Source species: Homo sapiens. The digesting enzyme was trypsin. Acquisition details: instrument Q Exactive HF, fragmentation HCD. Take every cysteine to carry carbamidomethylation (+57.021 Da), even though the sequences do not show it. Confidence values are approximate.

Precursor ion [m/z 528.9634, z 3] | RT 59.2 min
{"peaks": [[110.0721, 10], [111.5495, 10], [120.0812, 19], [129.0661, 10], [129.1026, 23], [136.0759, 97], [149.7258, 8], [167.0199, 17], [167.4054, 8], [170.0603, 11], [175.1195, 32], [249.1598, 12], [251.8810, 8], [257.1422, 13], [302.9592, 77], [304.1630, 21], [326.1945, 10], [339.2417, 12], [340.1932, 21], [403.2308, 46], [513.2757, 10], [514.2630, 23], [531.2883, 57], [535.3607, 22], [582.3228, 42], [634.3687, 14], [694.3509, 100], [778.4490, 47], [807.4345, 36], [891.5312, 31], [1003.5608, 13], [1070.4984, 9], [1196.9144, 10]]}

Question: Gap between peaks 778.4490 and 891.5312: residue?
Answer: Gap 113.0822: leucine or isoleucine (L/I), residue mass 113.0841.

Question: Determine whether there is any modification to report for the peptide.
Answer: None to report.

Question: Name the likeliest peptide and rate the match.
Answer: AGDPKLPVLYQVER (confident)

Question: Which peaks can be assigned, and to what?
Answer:
  175.1195 y1
  304.1630 y2
  403.2308 y3
  531.2883 y4
  694.3509 y5
  807.4345 y6
  1003.5608 y8
  129.0661 b2
  582.3228 b6
  340.1932 b7^2+
  778.4490 b8
  891.5312 b9
  513.2757 y4-18
  514.2630 y4-17
  257.1422 y4-18^2+
  339.2417 int PKL
  535.3607 int PKLPV
  136.0759 imm(Y)

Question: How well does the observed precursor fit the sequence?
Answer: Calculation gives m/z 528.9630, hence an error of +0.8 ppm.

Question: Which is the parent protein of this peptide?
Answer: Acyl-coenzyme A thioesterase 8 (ACOT8, O14734), residues 87 to 100.

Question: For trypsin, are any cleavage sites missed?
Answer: 1 found, after K5.

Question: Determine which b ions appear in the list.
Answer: b2, b6, b7, b8 and b9.